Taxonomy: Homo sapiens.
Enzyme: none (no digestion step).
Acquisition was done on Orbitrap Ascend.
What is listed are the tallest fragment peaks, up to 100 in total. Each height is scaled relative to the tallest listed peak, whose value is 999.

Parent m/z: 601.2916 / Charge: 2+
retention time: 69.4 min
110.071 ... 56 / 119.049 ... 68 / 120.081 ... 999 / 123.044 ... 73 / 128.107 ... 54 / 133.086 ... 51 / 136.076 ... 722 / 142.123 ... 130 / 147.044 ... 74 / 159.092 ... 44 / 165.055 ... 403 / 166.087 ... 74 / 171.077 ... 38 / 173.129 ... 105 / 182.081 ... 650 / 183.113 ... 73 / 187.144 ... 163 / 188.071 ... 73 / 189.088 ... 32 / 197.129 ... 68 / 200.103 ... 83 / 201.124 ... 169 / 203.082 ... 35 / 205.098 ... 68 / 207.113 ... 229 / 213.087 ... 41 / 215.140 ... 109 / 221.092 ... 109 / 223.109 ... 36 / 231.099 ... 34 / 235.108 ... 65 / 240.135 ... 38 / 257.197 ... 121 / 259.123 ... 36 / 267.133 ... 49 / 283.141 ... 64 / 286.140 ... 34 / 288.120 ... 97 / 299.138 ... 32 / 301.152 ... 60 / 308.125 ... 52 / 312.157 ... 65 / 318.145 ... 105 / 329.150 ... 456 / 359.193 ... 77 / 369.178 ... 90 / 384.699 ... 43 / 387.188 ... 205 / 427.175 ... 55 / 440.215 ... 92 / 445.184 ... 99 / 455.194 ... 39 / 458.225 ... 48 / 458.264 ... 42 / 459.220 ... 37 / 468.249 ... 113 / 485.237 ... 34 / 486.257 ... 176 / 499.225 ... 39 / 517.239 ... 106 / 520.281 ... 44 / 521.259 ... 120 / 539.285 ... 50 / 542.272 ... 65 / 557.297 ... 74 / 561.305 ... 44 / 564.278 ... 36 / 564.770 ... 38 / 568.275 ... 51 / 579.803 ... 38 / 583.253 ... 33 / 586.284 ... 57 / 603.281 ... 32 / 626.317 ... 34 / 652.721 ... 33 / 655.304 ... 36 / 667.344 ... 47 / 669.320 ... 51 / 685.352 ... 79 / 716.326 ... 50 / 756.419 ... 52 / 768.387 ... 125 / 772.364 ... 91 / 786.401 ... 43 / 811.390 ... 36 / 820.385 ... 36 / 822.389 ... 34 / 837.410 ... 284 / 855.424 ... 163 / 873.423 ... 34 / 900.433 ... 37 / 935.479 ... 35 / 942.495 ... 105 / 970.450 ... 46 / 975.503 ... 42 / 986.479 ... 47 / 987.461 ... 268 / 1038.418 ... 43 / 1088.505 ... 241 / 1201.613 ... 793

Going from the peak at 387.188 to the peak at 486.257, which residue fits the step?
Taking the difference yields 99.069, in agreement with valine (V), residue mass 99.068.

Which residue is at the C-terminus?
Y (tyrosine).

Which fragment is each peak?
y1 +Y = 182.081; y2 +F = 329.150; y6 = 716.326; b2 +VT = 201.124; b4 +EG = 387.188; b5 +V = 486.257; b6 +A = 557.297; b7 +Q = 685.352; b8 +T = 786.401; y4-H2O = 499.225; b2-H2O = 183.113; b3-H2O = 312.157; b4-H2O = 369.178; b5-H2O = 468.249; b6-H2O = 539.285; b7-H2O = 667.344; b8-H2O = 768.387; b9-H2O = 855.424; a2 = 173.129; a4 = 359.193; a5 = 458.264; TS-H2O internal = 171.077; TS internal = 189.088; AQ internal = 200.103; SF-CO internal = 207.113; TE-H2O internal = 213.087; TE internal = 231.099; SF internal = 235.108; AQT-H2O internal = 283.141; EGV internal = 286.140; TEG internal = 288.120; AQT internal = 301.152; imm. F = 120.081; imm. Y = 136.076

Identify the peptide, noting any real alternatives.
VTEGVAQTSFY, probability 0.99